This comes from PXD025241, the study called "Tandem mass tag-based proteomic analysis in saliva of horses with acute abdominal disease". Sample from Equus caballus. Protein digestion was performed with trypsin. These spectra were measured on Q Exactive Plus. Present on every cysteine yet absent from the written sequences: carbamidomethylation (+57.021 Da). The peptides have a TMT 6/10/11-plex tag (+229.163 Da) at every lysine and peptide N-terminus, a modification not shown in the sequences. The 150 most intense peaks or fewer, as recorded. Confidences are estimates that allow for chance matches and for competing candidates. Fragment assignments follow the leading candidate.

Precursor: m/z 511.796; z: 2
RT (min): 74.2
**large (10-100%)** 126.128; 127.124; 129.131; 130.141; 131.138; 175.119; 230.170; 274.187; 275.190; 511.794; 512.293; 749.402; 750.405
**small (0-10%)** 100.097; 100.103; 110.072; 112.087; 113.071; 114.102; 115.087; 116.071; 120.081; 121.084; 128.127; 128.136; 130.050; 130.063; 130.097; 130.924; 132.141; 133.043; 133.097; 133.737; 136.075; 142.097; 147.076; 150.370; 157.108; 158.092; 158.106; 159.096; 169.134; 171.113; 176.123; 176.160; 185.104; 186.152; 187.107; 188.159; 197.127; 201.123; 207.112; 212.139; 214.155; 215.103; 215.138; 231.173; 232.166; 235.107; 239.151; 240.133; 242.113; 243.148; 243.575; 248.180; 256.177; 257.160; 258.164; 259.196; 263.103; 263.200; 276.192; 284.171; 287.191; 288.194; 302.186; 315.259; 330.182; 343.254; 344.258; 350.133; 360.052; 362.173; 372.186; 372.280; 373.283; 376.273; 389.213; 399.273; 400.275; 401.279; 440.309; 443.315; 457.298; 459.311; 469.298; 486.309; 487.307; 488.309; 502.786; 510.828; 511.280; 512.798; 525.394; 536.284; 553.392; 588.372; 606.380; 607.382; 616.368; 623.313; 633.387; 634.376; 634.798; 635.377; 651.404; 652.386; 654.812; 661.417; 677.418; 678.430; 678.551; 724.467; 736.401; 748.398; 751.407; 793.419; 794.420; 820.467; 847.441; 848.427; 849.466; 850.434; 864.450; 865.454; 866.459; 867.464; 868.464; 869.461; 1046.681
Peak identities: 112.087 (imm R-NH3) | 120.081 (imm F) | 121.084 (imm F isotope) | 126.128 (reporter) | 127.124 (reporter) | 128.127 (reporter) | 128.136 (reporter) | 129.131 (reporter) | 130.141 (reporter) | 131.138 (reporter) | 132.141 (reporter isotope) | 157.108 (y1-H2O) | 158.092 (y1-NH3) | 159.096 (y1-NH3 isotope) | 175.119 (y1) | 176.123 (y1 isotope) | 187.107 (internal-DV-CO) | 201.123 (internal-LS) | 207.112 (internal-SF-CO) | 215.103 (internal-DV) | 230.170 (intact tag) | 231.173 (intact tag isotope) | 235.107 (internal-SF) | 256.177 (y2-H2O) | 257.160 (y2-NH3) | 258.164 (y2-NH3 isotope) | 259.196 (a1) | 263.103 (internal-FD) | 274.187 (y2) | 275.190 (y2 isotope) | 276.192 (y2 2nd isotope) | 287.191 (b1) | 288.194 (b1 isotope) | 350.133 (internal-SFD) | 362.173 (internal-FDV) | 372.186 (y3-NH3) | 372.280 (a2) | 373.283 (a2 isotope) | 389.213 (y3) | 400.275 (b2) | 401.279 (b2 isotope) | 459.311 (a3) | 469.298 (b3-H2O) | 487.307 (b3) | 488.309 (b3 isotope) | 502.786 (p-H2O²⁺) | 511.794 (p²⁺) | 512.293 (p²⁺ isotope) | 512.798 (p²⁺ 2nd isotope) | 536.284 (y4) | 606.380 (a4) | 607.382 (a4 isotope) | 616.368 (b4-H2O) | 623.313 (y5) | 634.376 (b4) | 635.377 (b4 isotope) | 736.401 (y6) | 749.402 (b5) | 750.405 (b5 isotope) | 751.407 (b5 2nd isotope)
First choice: GLSFDVR (0.99)
Mods: only the fixed ones
Molecular formula: C43[13C]4H76N11[15N]O13
Theoretical neutral mass: 1021.5759 Da
Matched intensity: 86%
Bond coverage: 6 of 6
Protein match: Polymeric immunoglobulin receptor (PIGR, A0A9L0T780)
Residues: 218-224
Precursor neutral mass: 1021.577 Da
Residues the ladder does not order: none